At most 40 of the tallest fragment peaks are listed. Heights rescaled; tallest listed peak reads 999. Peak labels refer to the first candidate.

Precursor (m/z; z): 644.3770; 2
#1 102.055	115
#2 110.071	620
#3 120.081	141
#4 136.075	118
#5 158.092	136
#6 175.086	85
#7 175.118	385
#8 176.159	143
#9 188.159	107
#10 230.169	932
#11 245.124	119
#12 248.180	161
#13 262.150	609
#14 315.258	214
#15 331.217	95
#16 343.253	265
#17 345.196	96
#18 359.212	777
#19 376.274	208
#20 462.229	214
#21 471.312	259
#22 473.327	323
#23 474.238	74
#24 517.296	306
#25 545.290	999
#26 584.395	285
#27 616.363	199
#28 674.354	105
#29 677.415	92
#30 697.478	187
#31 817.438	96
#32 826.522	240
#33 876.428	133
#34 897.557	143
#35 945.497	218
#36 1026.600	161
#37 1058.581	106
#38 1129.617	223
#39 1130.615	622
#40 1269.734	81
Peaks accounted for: y1 +R 175.118; y2 +S 262.150; y4 +AE 462.229; y7 +LIE 817.438; y8 +Q 945.497; b1 +(+229.16)-I 343.253; b2 +Q 471.312; b3 +L 584.395; b4 +I 697.478; b5 +E 826.522; b6 +A 897.557; b7 +E 1026.600; y1-NH3 158.092; y2-NH3 245.124; a1 315.258; E immonium 102.055; cleaved tag 230.169
Top hit: (+229.16)-IQLIEAESR
Assignment confidence: very high
PTMs: a TMT 6/10/11-plex tag on the N-terminus
Elemental formula: C53[13C]4H99N14[15N]O18
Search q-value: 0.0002
Source protein: Tropomyosin (NEMVEDRAFT_v1g210012, A7SC63)
Protein positions: 56-64
Protein's organism: Nematostella vectensis
Neutral mass: 1286.739 Da
Order not fixed by the main ion series: none

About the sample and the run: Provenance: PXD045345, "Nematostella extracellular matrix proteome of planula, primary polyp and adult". The sample is from Nematostella vectensis. The protein sample was treated with trypsin for digestion. Instrument: Q Exactive.